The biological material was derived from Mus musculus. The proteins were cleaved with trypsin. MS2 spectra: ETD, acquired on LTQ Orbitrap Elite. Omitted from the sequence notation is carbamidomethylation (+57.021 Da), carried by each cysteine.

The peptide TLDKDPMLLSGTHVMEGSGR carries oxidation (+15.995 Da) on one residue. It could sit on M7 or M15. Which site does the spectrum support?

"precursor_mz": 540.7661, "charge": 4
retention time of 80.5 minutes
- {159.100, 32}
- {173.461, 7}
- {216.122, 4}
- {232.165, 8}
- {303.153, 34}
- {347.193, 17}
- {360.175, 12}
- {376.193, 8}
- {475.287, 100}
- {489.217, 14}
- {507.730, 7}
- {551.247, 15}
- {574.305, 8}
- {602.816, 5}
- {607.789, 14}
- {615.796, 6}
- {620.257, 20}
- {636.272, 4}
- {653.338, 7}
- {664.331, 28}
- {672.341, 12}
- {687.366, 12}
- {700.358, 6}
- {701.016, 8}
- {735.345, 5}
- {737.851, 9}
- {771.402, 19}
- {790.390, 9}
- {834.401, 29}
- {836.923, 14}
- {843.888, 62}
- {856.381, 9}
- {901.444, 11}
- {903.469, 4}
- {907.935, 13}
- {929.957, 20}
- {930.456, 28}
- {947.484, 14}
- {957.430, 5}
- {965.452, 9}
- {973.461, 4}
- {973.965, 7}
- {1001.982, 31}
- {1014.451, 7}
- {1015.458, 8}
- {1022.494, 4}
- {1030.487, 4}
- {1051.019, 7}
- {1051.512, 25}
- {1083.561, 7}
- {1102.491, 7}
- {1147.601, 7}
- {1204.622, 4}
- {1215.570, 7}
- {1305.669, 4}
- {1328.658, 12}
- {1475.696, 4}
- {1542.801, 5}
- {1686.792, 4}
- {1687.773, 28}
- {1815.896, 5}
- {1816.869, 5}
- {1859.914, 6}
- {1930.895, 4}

The modification is on M7: TLDKDPM(+15.99)LLSGTHVMEGSGR. Ion(s) z(6) at 620.257, z(13)(2+) at 664.331 and c(7) at 834.401: match for M7, no match for M15.

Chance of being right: 99%
Peak annotations: 376.193 y(4) | 735.345 y(7) | 159.100 z(1) | 216.122 z(2) | 303.153 z(3) | 360.175 z(4) | 489.217 z(5) | 620.257 z(6) | 856.381 z(8) | 957.430 z(9) | 1014.451 z(10) | 507.730 z(10)(2+) | 551.247 z(11)(2+) | 607.789 z(12)(2+) | 664.331 z(13)(2+) | 737.851 z(14)(2+) | 843.888 z(16)(2+) | 907.935 z(17)(2+) | 965.452 z(18)(2+) | 232.165 c(2) | 347.193 c(3) | 475.287 c(4) | 687.366 c(6) | 834.401 c(7) | 947.484 c(8) | 1147.601 c(10) | 574.305 c(10)(2+) | 1204.622 c(11) | 602.816 c(11)(2+) | 1305.669 c(12) | 653.338 c(12)(2+) | 771.402 c(14)(2+) | 836.923 c(15)(2+) | 901.444 c(16)(2+) | 929.957 c(17)(2+) | 1001.982 c(19)(2+) | 1015.458 z(10)+H | 1102.491 z(11)+H | 1215.570 z(12)+H | 1328.658 z(13)+H | 1475.696 z(14)+H | 1687.773 z(16)+H | 1930.895 z(18)+H | 930.456 c(17)(2+) isotope